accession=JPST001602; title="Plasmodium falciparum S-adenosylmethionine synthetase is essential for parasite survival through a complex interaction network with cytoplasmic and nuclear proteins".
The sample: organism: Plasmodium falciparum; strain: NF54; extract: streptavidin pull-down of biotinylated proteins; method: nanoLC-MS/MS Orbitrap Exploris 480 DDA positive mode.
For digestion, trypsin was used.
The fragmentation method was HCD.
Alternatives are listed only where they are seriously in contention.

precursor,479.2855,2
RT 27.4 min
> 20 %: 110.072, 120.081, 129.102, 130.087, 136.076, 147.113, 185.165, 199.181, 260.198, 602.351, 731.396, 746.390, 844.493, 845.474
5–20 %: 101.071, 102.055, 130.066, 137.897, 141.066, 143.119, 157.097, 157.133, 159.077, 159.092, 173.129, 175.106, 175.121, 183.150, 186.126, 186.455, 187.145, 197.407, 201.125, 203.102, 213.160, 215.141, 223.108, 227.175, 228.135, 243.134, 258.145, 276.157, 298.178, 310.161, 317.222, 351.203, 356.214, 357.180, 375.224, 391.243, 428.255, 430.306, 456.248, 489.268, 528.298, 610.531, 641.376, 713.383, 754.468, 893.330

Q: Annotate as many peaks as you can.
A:
y1	147.113
y2	276.157
y3	375.224
y4	489.268
y5	602.351
y6	731.396
b2	227.175
b3	356.214
y1-H2O	129.102
y1-NH3	130.087
y2-H2O	258.145
y6-H2O	713.383
a2	199.181
int. ELN	357.180
int. ELNV	456.248
immonium E	102.055

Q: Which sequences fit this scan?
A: LLELNVEK
ID confidence: secure

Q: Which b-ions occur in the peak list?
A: b2 and b3.

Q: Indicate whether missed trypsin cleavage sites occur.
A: Missed sites: 0.

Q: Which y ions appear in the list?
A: y1, y2, y3, y4, y5 and y6.

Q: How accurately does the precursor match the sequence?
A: Since the calculated m/z is 479.2844, the error works out to +2.3 ppm.